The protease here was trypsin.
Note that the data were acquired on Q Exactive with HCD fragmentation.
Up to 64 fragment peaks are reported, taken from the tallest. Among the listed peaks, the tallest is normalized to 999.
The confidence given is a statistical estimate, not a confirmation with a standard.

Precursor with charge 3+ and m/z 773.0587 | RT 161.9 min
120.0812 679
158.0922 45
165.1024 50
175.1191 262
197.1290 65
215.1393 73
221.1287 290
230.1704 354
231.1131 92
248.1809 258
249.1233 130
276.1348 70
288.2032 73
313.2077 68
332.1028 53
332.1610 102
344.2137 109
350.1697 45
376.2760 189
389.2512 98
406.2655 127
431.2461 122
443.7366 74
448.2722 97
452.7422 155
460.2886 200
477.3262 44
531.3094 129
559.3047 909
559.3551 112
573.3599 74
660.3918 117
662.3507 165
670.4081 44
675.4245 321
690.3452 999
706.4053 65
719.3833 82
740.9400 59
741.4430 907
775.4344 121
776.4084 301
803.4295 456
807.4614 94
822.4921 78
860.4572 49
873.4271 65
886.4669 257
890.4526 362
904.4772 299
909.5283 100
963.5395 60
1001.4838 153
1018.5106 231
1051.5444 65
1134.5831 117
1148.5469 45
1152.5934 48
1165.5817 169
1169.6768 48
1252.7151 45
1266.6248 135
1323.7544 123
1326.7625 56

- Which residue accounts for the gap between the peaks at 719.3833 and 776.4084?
  A difference of 57.0251 is observed; it matches glycine (G), residue mass 57.0215.

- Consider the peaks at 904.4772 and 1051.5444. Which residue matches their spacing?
  It works out to 147.0672, which fits phenylalanine (F) (residue mass 147.0684).

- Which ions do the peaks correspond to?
  175.1191: y1, 288.2032: y2, 389.2512: y3, 460.2886: y4, 559.3551: y5, 719.3833: y6, 776.4084: y7, 890.4526: y8, 1018.5106: y9, 1165.5817: y10, 1266.6248: y11, 344.2137: b1, 431.2461: b2, 559.3047: b3, 690.3452: b4, 803.4295: b5, 904.4772: b6, 1051.5444: b7, 1152.5934: b8, 158.0922: y1-NH3, 873.4271: y8-NH3, 1001.4838: y9-NH3, 1148.5469: y10-NH3, 886.4669: b6-H2O, 1134.5831: b8-H2O, 531.3094: a3, 662.3507: a4, 775.4344: a5, 197.1290: int. IT-H2O, 215.1393: int. IT, 221.1287: int. TF-CO, 231.1131: int. TF-H2O, 249.1233: int. TF, 276.1348: int. FQ, 332.1028: int. NGC[Carbamidomethyl], 332.1610: int. TFT-H2O, 350.1697: int. TFT, 120.0812: Imm-F, 230.1704: intact tag

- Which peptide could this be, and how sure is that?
    [TMT6plex]-NSQMITFTFQNGC[Carbamidomethyl]VATLR - 0.99

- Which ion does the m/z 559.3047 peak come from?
  m/z 559.3047 represents b3, namely the first 3 residues (NSQ), charge 1+.

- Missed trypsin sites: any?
  None.

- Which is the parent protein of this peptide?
  Glucose 1,6-bisphosphate synthase (PGM2L1, Q6PCE3), residues 551 to 568.

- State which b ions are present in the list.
  b1, b2, b3, b4, b5, b6, b7 and b8.